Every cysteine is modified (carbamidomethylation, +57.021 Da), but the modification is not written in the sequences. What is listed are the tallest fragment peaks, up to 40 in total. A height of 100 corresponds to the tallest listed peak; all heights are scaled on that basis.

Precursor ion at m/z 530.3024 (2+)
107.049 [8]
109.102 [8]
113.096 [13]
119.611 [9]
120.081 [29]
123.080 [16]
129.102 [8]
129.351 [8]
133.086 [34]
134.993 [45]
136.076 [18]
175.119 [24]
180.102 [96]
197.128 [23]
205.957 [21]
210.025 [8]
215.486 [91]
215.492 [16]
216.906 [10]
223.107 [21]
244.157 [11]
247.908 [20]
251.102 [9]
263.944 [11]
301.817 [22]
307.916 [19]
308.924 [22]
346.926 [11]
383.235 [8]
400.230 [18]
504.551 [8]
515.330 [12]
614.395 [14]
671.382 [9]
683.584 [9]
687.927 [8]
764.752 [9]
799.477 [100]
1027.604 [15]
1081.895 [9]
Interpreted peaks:
175.12 → y1
197.13 → b2-64
515.33 → y4
614.40 → y5
799.48 → y7
Candidate: LM[+15.9949]GQVNLIR, probability 99%
Share of listed intensity explained: 20% | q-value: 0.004

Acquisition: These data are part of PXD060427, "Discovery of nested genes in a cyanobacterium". The sample was sourced from Synechocystis sp. PCC 6803. Sample conditions: strain: PCC 6803; material: cells; genotype: wild type with plasmid pVZ322S expressing Slr1079-3xFLAG; treatment: bait: Slr1079-3xFLAG; time: 24 h after rhamnose induction; medium: CD medium (high-density cultivation); extract: anti-FLAG co-immunoprecipitation eluate. The protease used was trypsin. Acquisition instrument: Q Exactive HF. Fragment m/z values are singly charged equivalents where a charge could be assigned, and as recorded otherwise.